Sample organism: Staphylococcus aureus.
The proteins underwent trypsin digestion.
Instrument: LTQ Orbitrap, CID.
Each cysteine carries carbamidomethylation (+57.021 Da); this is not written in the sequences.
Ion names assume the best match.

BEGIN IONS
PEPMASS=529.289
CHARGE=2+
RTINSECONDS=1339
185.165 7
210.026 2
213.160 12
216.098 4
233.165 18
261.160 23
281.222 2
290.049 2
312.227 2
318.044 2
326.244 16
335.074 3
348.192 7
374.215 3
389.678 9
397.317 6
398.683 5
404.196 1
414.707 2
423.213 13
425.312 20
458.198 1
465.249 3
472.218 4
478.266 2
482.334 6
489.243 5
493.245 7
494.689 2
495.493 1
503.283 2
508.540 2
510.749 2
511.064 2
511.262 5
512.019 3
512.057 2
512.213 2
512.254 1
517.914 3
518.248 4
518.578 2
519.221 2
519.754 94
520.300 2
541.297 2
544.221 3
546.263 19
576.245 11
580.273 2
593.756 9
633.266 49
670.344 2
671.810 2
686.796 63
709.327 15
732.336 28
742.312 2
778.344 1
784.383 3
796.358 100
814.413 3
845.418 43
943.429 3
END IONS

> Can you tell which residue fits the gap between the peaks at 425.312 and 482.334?
Between the peaks lies a gap of 57.022, matching glycine (G), for which the residue mass is 57.021.

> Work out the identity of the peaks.
404.196 = y3 | 519.221 = y4 | 576.245 = y5 | 633.266 = y6 | 732.336 = y7 | 845.418 = y8 | 423.213 = y8++ | 213.160 = b2 | 326.244 = b3 | 425.312 = b4 | 482.334 = b5 | 814.413 = b8 | 185.165 = a2 | 397.317 = a4

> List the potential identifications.
VILVGGDCPK [99%]

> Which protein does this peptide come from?
FMN-dependent NADPH-azoreductase (TMSFP482_05510, A0A5S9C3E2), residues 116 to 125; the same sequence is also encoded elsewhere (other genes: 4).

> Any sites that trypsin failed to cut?
Zero.

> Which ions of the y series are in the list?
y3, y4, y5, y6, y7 and y8.

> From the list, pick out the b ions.
b2, b3, b4, b5 and b8.